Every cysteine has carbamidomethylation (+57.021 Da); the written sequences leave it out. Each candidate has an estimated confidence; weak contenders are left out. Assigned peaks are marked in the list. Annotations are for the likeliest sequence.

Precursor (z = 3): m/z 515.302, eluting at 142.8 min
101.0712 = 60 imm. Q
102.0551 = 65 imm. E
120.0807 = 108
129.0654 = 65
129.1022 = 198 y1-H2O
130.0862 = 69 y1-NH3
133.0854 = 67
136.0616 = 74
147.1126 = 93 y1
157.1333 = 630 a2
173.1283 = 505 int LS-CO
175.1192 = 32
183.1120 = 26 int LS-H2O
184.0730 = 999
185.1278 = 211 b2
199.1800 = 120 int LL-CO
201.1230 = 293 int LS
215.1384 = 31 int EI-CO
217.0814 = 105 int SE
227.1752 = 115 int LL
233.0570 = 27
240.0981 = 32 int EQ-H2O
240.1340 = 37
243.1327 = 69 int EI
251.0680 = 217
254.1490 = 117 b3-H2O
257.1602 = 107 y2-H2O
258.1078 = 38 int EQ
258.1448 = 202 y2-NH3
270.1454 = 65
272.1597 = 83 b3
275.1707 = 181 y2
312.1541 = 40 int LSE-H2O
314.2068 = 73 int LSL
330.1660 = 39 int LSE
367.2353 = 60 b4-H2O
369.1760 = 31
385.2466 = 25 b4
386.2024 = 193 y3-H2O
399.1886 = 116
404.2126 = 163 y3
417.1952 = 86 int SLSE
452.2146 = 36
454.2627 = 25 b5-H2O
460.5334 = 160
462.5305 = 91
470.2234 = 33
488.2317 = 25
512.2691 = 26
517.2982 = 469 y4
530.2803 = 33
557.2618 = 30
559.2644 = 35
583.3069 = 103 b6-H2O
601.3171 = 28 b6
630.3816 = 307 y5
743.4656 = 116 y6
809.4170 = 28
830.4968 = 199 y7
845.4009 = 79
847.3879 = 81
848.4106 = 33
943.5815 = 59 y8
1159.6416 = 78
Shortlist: {"ALSLSEISLLLEQK": 0.99}
Modified residues: none; Theoretical neutral mass: 1542.8869 Da; Share of listed intensity explained: 67%; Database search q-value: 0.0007; Taxon: Chlorella vulgaris; Observed mass: 1542.884 Da; Order taken from the database: A1-L2, S5-E6

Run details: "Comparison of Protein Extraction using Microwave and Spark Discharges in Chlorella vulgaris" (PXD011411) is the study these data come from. The origin of the sample is Chlorella vulgaris. Pellets bead-homogenised in TRIS/NaCl/TCEP buffer with CHAPS rinse; acetone precipitation, TCEP reduction, iodoacetamide alkylation, trypsin digestion, C18 stage-tip desalting; nano-LC reversed-phase C18 245 min gradient on Q Exactive, DDA Top10 HCD, label-free. The sample: material: whole cells; treatment: spark discharge; extract: pellet; time: directly processed. Digestion enzyme: trypsin. Instrument = Q Exactive; fragmentation = HCD.